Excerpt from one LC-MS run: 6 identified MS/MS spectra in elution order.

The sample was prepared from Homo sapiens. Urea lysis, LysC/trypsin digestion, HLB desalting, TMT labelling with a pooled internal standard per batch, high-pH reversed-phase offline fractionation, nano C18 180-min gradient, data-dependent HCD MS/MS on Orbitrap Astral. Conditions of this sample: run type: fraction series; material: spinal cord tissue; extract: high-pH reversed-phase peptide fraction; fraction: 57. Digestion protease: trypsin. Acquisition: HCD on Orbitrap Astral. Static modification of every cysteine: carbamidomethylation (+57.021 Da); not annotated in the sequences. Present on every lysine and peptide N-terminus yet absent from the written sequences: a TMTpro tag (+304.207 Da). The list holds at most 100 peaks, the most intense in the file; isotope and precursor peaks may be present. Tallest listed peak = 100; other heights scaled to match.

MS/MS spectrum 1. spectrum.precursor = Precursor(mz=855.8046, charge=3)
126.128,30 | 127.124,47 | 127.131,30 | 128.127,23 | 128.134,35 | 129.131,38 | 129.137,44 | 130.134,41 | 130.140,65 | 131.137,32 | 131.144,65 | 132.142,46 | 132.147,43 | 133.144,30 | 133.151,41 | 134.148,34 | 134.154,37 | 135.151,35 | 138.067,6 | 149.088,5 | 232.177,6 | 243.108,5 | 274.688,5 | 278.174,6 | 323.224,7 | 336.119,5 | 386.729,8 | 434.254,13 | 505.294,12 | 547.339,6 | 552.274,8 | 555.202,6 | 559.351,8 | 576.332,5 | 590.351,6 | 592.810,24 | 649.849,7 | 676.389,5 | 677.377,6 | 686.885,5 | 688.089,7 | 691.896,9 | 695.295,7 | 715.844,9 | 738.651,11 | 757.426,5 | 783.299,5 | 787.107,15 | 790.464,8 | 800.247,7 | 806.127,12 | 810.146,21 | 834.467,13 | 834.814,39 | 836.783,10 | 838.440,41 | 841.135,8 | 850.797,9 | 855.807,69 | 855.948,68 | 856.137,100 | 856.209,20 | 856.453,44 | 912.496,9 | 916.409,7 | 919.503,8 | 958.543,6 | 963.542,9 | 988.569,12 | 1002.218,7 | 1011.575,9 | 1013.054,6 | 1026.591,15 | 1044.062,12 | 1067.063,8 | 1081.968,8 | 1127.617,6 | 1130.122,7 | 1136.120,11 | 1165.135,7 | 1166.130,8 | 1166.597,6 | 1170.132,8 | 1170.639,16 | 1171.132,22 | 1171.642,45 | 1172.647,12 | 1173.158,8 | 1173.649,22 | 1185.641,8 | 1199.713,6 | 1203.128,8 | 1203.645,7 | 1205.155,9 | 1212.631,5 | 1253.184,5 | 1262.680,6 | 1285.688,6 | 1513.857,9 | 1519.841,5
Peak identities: 1262.680 y8, 434.254 b1 +E, 505.294 b2 +A, 576.332 b3 +A, 677.377 b4 +T, 790.464 b5 +L, 919.503 b6 +E, 1513.857 b11, 757.426 b11 2+, 1285.688 b9-H2O, 691.896 b10-H2O 2+, 855.807 parent 3+, 126.128 tag reporter, 127.124 tag reporter, 127.131 tag reporter, 128.127 tag reporter, 128.134 tag reporter, 129.131 tag reporter, 129.137 tag reporter, 130.134 tag reporter, 130.140 tag reporter, 131.137 tag reporter, 131.144 tag reporter, 132.142 tag reporter, 132.147 tag reporter, 133.144 tag reporter, 133.151 tag reporter, 134.148 tag reporter, 134.154 tag reporter, 135.151 tag reporter, 856.137 parent 3+ iso1
Ranking:
1. EAATLEVERPLPM[Oxidation]EVEK, 0.90
Formula: C100[13C]14H191N23[15N]4O36S
Protein: Hepatoma-derived growth factor (HDGF, P51858)
Position in protein: 181-197
Precursor neutral mass: 2564.392 Da
Stretches of unproven order: V7-R9, P10-L11, P12-K17

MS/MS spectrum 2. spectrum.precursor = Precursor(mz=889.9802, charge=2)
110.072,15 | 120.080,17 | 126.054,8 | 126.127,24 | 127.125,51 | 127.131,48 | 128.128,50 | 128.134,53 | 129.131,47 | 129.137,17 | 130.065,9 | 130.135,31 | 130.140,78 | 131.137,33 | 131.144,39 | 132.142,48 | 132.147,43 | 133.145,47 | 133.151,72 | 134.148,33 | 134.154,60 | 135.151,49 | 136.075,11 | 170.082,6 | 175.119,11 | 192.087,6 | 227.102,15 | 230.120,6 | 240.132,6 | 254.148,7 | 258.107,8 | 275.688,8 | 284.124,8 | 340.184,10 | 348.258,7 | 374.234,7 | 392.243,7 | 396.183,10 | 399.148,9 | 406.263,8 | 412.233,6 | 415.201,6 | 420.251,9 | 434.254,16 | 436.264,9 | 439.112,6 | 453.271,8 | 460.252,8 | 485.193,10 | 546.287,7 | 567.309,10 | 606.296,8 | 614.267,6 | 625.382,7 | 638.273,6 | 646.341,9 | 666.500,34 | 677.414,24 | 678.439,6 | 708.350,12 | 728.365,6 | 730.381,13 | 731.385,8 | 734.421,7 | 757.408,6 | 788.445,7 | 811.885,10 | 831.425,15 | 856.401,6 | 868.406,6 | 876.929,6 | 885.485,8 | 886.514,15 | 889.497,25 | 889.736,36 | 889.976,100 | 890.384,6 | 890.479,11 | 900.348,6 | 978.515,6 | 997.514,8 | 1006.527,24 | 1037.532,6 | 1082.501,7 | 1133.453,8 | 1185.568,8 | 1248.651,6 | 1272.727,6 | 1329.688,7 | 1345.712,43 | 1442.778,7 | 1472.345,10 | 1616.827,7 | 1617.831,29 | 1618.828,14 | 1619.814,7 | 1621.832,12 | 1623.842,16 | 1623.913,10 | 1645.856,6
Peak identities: 175.119 y1 +R, 730.381 y6, 1006.527 y8 +LY, 1248.651 y10 +EL, 1345.712 y11 +P, 434.254 b1 +E, 886.514 b5, 406.263 a1, 889.976 parent 2+, 136.075 imm Y, 126.127 tag reporter, 127.125 tag reporter, 127.131 tag reporter, 128.128 tag reporter, 128.134 tag reporter, 129.131 tag reporter, 129.137 tag reporter, 130.135 tag reporter, 130.140 tag reporter, 131.137 tag reporter, 131.144 tag reporter, 132.142 tag reporter, 132.147 tag reporter, 133.145 tag reporter, 133.151 tag reporter, 134.148 tag reporter, 134.154 tag reporter, 135.151 tag reporter, 731.385 y6 iso1, 890.479 parent 2+ iso1
Ranking:
1. EPELLYQNIAER, 0.98
Formula: C73[13C]7H128N18[15N]2O25
Protein: SLIT and NTRK-like protein 2 (SLITRK2, Q9H156)
Position in protein: 751-762
Precursor neutral mass: 1777.946 Da
Stretches of unproven order: E3-L4, Q7-E11

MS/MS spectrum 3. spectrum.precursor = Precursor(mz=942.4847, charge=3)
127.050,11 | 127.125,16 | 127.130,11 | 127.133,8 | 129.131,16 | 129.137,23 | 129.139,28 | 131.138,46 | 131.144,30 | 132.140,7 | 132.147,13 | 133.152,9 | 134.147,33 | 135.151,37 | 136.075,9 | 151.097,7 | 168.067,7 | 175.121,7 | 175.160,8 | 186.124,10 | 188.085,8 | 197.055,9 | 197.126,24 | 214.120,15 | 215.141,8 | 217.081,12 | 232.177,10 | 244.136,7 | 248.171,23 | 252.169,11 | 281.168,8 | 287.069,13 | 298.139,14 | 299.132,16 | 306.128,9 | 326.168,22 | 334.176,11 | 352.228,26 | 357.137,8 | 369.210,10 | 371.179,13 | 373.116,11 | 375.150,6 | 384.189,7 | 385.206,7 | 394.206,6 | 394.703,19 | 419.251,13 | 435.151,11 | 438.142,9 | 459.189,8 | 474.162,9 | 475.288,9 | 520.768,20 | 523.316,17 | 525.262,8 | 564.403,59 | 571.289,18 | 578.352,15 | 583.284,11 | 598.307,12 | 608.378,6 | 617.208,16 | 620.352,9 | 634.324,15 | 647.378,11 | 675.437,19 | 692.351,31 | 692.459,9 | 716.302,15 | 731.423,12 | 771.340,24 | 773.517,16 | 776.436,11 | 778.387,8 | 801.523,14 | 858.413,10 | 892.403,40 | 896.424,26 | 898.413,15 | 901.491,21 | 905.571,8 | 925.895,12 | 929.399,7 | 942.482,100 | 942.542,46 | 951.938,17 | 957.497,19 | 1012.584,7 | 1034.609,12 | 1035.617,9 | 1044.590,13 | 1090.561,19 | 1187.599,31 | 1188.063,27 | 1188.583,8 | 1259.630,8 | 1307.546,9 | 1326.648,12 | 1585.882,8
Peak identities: 564.403 y2 +LK, 692.459 y3 +Q, 905.571 y5 +NV, 1034.609 y6 +E, 692.351 b5, 957.497 b8 +PPA, 675.437 y3-NH3, 773.517 y4-H2O, 942.482 parent 3+, 127.125 tag reporter, 127.130 tag reporter, 127.133 tag reporter, 129.131 tag reporter, 129.137 tag reporter, 129.139 tag reporter, 131.138 tag reporter, 131.144 tag reporter, 132.140 tag reporter, 132.147 tag reporter, 133.152 tag reporter, 134.147 tag reporter, 135.151 tag reporter, 1035.617 y6 iso1
Ranking:
1. DAGSGPPATEGSMDTLENVQLK, 0.90
Formula: C107[13C]14H199N27[15N]4O43S
Protein: Testis-specific Y-encoded-like protein 5 (TSPYL5, Q86VY4)
Position in protein: 190-211
Precursor neutral mass: 2824.432 Da
Stretches of unproven order: D1-G5, P6-A8, T9-L16, N18-V19, L21-K22

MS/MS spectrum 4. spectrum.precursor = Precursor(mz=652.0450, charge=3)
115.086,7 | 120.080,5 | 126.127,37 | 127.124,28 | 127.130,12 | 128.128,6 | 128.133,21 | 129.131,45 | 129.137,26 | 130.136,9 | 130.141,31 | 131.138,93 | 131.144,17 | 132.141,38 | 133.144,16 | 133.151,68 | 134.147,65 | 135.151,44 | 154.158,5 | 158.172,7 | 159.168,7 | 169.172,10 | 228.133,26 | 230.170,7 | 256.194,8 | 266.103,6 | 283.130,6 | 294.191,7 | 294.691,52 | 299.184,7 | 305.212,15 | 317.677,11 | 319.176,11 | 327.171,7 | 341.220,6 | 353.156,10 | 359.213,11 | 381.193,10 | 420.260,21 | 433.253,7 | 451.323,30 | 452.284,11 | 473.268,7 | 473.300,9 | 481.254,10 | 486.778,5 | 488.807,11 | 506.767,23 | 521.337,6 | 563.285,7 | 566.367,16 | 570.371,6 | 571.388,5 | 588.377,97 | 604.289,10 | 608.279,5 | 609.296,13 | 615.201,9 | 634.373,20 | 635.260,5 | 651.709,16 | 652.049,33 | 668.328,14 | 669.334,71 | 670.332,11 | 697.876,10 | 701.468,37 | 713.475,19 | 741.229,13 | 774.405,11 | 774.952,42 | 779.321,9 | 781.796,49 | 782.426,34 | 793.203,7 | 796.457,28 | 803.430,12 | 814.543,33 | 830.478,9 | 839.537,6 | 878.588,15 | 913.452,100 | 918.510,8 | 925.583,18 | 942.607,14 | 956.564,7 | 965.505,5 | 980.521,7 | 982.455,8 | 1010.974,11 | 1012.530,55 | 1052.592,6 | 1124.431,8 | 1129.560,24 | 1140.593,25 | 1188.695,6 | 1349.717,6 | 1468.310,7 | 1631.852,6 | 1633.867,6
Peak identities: 451.323 y1 +K, 588.377 y2 +H, 294.691 y2 2+, 701.468 y3 +L, 814.543 y4 +L, 942.607 y5 +Q, 521.337 y6 2+ +V, 452.284 b1 +F, 669.334 b3 +CG, 782.426 b4 +L, 913.452 b5 +M, 1012.530 b6 +V, 1140.593 b7 +Q, 570.371 y2-H2O, 925.583 y5-NH3, 1349.717 b9-NH3, 652.049 parent 3+, 228.133 int. VQ, 341.220 int. VQL, 120.080 imm F, 305.212 whole tag, 126.127 tag reporter, 127.124 tag reporter, 127.130 tag reporter, 128.128 tag reporter, 128.133 tag reporter, 129.131 tag reporter, 129.137 tag reporter, 130.136 tag reporter, 130.141 tag reporter, 131.138 tag reporter, 131.144 tag reporter, 132.141 tag reporter, 133.144 tag reporter, 133.151 tag reporter, 134.147 tag reporter, 135.151 tag reporter, 670.332 b3 iso1
Ranking:
1. FCGLMVQLLHK, 0.99
Formula: C77[13C]14H150N18[15N]4O20S2
Protein: Ribosomal RNA small subunit methyltransferase NEP1 (EMG1, Q92979)
Position in protein: 133-143
Precursor neutral mass: 1953.113 Da
Stretches of unproven order: C2-G3

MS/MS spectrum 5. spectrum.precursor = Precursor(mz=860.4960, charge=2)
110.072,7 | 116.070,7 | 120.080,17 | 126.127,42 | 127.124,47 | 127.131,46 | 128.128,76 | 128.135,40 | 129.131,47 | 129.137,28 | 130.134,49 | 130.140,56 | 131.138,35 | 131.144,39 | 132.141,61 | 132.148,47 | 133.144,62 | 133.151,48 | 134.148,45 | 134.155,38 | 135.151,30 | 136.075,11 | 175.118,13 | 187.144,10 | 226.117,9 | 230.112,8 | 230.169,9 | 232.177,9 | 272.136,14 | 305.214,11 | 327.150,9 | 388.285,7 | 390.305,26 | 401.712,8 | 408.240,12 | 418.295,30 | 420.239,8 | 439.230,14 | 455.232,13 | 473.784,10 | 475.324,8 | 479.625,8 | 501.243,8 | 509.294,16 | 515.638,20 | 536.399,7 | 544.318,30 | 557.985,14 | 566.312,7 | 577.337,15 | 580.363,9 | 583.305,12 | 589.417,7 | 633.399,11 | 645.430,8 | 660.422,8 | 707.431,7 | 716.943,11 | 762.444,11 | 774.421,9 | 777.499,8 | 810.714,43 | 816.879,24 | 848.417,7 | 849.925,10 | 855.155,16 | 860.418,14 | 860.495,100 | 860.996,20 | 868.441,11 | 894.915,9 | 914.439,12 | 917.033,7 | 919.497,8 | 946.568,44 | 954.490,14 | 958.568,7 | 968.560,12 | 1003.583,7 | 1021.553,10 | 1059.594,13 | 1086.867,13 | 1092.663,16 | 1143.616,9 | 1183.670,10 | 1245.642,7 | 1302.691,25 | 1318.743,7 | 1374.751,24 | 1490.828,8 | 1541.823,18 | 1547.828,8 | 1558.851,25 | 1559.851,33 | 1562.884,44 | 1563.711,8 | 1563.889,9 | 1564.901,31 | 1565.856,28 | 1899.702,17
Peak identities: 175.118 y1 +R, 544.318 y5, 774.421 y7 +MV, 958.568 y9 +AL, 1059.594 y10 +T, 1302.691 y12 +GW, 418.295 b1 +L, 475.324 b2 +G, 762.444 b4 +WT, 946.568 b6 +AL, 1318.743 b10, 272.136 y2-NH3, 390.305 a1, 633.399 a3, 860.495 parent 2+, 305.214 whole tag, 126.127 tag reporter, 127.124 tag reporter, 127.131 tag reporter, 128.128 tag reporter, 128.135 tag reporter, 129.131 tag reporter, 129.137 tag reporter, 130.134 tag reporter, 130.140 tag reporter, 131.138 tag reporter, 131.144 tag reporter, 132.141 tag reporter, 132.148 tag reporter, 133.144 tag reporter, 133.151 tag reporter, 134.148 tag reporter, 134.155 tag reporter, 135.151 tag reporter, 860.996 parent 2+ iso1
Ranking:
1. LGWTALMVAAINR, 0.99
Formula: C72[13C]7H131N19[15N]2O19S
Protein: Mitochondrial disaggregase (CLPB, Q9H078)
Position in protein: 166-178
Precursor neutral mass: 1718.977 Da
Stretches of unproven order: A5-L6, M7-V8, I11-N12

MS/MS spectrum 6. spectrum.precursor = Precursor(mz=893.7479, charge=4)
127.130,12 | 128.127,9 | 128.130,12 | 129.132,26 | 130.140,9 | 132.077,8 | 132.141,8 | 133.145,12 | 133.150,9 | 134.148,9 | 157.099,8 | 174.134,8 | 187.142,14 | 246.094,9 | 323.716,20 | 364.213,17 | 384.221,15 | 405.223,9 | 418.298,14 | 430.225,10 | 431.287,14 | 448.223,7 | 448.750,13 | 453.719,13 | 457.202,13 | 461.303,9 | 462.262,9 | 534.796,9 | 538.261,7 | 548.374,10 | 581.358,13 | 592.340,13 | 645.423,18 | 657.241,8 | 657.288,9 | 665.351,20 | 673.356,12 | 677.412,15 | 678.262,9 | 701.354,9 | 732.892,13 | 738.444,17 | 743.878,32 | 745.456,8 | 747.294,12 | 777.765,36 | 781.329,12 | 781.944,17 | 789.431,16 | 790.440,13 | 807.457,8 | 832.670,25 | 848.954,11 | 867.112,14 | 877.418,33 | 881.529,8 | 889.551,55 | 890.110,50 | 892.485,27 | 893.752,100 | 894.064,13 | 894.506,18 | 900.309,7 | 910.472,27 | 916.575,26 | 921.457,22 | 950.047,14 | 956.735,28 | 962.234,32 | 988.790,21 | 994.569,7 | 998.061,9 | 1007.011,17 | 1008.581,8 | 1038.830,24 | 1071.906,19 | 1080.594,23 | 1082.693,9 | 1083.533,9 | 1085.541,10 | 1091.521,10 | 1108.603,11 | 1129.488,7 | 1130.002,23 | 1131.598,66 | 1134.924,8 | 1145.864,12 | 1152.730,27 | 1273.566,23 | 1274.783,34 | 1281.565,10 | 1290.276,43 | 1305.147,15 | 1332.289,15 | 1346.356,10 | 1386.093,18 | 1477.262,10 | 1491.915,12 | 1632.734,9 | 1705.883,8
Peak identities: 548.374 y2 +PK, 645.423 y3 +P, 1491.915 y11, 998.061 y16 2+, 789.431 y25 4+, 418.298 b1 +L, 581.358 b2 +Y, 1008.581 b5 +WLQ, 893.752 parent 4+, 127.130 tag reporter, 128.127 tag reporter, 128.130 tag reporter, 129.132 tag reporter, 130.140 tag reporter, 132.141 tag reporter, 133.145 tag reporter, 133.150 tag reporter, 134.148 tag reporter
Ranking:
1. LYWLQVDNQLPGAMFPVVFHPVAPPK, 0.90
Formula: C160[13C]14H261N35[15N]4O39S
Protein: Intermembrane lipid transfer protein VPS13C (VPS13C, Q709C8)
Position in protein: 3204-3229
Precursor neutral mass: 3570.962 Da
Stretches of unproven order: W3-Q5, V6-L10, P11-F15, P16-A23, P25-K26